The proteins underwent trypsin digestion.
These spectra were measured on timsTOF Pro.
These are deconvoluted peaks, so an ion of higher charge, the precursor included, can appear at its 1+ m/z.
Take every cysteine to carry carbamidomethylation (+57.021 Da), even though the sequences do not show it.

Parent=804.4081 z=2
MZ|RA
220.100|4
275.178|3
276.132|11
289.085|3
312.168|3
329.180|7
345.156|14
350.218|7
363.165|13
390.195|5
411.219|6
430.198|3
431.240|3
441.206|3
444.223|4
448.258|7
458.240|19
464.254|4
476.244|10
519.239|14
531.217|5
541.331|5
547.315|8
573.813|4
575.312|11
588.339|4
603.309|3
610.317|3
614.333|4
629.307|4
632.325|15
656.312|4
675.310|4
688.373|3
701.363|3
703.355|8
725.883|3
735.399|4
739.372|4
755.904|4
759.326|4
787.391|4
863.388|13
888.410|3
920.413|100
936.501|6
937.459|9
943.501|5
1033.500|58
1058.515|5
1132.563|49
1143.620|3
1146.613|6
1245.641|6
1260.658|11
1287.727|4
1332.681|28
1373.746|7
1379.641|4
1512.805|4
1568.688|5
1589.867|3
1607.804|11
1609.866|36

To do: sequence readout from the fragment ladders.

Taking the precursor at m/z 804.4081 with its charge of 2+, we get a neutral mass of 1606.802 Da.

y ladder as read from the C-terminus, with water plus a proton (19.018) as the base:
y? 390.195: +371.177 = a gap (residues unknown)
y? 519.239: +129.044 = E
y? 632.325: +113.086 = L/I
y? 703.355: +71.030 = A
y? 863.388: +160.033 = C(+57.02)
y? 920.413: +57.025 = G
y? 1033.500: +113.087 = L/I
y? 1132.563: +99.063 = V
y? 1245.641: +113.078 = L/I
y? 1332.681: +87.040 = S
Subtract the last y ion from the whole peptide (MH+): 275.13 = perhaps F + Q, or K + M(+15.99) (order unknown)

b ions: N-terminus first, starting mass one proton (1.007):
b2 276.132: +275.125 = perhaps F + Q, or K + M(+15.99) (order unknown)
b3 363.165: +87.033 = S
b4 476.244: +113.079 = L/I
b5 575.312: +99.068 = V

Result: <gap 275.125>SLVLGCALE<gap 371.177>, incomplete where a mass is shown. Read L as L or I.

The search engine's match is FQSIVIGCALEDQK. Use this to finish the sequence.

275.125 Da is FQ, whose residues add up to 275.127.
371.177 Da is DQK, whose residues add up to 371.180.
Peptide mass: 1606.802 Da (calculated).

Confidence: confident, 99%
Ions assigned: 390.20: y3 | 519.24: y4 | 632.33: y5 | 703.36: y6 | 863.39: y7 | 920.41: y8 | 1033.50: y9 | 1132.56: y10 | 1245.64: y11 | 1332.68: y12 | 276.13: b2 | 363.17: b3 | 476.24: b4 | 575.31: b5 | 614.33: y11-18^2 | 345.16: b3-18 | 458.24: b4-18 | 1607.80: precursor | 329.18: internal-QSI